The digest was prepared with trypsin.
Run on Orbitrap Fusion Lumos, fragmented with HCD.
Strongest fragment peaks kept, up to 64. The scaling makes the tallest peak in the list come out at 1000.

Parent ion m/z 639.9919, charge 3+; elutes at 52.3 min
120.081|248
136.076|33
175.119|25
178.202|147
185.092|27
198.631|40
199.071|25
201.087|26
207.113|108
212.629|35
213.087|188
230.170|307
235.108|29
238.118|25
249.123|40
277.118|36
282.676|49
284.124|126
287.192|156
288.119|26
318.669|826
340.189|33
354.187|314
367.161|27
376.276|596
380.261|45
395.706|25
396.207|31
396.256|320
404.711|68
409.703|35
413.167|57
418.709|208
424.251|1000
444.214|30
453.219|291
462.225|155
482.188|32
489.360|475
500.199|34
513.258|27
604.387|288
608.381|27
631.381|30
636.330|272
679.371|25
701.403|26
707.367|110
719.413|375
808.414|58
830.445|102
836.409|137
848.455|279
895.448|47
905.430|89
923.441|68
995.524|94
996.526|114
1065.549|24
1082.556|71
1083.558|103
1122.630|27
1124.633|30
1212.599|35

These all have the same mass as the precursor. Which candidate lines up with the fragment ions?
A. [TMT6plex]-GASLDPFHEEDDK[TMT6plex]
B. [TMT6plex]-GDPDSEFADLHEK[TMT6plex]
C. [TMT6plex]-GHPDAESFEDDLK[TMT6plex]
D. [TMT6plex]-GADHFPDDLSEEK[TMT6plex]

C = [TMT6plex]-GHPDAESFEDDLK[TMT6plex].

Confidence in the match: 0.99
Annotation: immonium F = 120.081; internal PD-CO = 185.092; internal AE = 201.087; internal SF-CO = 207.113; b2++ = 212.629; internal PD = 213.087; whole tag = 230.170; internal SF = 235.108; internal FE-CO = 249.123; internal FE = 277.118; internal PDA = 284.124; b1+ = 287.192; internal AES = 288.119; b4++ = 318.669; b5++ = 354.187; y1+ = 376.276; a2+ = 396.256; b6-H2O++ = 409.703; internal PDAE = 413.167; b6++ = 418.709; b2+ = 424.251; b7-H2O++ = 453.219; b7++ = 462.225; y2+ = 489.360; internal PDAES = 500.199; y3+ = 604.387; b4+ = 636.330; a5+ = 679.371; y4-H2O+ = 701.403; b5+ = 707.367; y4+ = 719.413; a6+ = 808.414; y5-H2O+ = 830.445; b6+ = 836.409; y5+ = 848.455; a7+ = 895.448; b7-H2O+ = 905.430; b7+ = 923.441; y6+ = 995.524; y6+ 13C = 996.526; y7+ = 1082.556